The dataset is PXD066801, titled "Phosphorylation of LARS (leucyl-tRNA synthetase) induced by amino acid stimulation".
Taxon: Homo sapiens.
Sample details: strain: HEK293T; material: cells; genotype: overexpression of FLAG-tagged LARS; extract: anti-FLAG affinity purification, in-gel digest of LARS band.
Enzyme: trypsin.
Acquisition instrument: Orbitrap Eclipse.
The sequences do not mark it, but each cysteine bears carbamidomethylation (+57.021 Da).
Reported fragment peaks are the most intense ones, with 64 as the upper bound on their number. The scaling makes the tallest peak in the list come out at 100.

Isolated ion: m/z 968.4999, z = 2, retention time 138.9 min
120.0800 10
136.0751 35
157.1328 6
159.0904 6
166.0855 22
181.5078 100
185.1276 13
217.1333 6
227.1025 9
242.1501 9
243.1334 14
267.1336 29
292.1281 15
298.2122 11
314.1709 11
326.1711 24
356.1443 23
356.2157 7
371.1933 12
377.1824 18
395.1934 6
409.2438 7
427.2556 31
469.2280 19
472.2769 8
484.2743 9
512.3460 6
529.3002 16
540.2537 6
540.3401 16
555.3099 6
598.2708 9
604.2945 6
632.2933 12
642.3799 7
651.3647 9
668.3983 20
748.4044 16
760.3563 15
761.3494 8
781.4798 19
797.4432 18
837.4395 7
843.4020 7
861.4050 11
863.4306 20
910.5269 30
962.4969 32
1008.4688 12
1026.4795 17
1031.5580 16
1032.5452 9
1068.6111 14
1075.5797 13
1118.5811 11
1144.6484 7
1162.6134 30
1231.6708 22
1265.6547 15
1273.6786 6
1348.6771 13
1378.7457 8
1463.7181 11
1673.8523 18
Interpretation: ALLELQLEPEELYQTF 99%
Modified residues: none; Elemental formula: C90H138N18O29; Theoretical neutral mass: 1934.9877 Da; Cleavage: one end was not made by the enzyme; Order not shown by the fragments: A1-L2, P9-E11
Peak assignments: F immonium = 120.0800, Y immonium = 136.0751, a(2) = 157.1328, y(1) = 166.0855, b(2) = 185.1276, y(2) = 267.1336, b(3) = 298.2122, internal EPE = 356.1443, internal LLE = 356.2157, internal ELQ = 371.1933, y(3)-H2O = 377.1824, y(3) = 395.1934, b(4)-H2O = 409.2438, b(4) = 427.2556, internal LEPE = 469.2280, internal LELQ = 484.2743, a(5) = 512.3460, b(5) = 540.3401, internal PEELY = 632.2933, b(6)-NH3 = 651.3647, b(6) = 668.3983, internal PEELYQ = 760.3563, b(7) = 781.4798, b(8) = 910.5269, y(8)-H2O = 1008.4688, y(8) = 1026.4795, b(11) = 1265.6547, b(12) = 1378.7457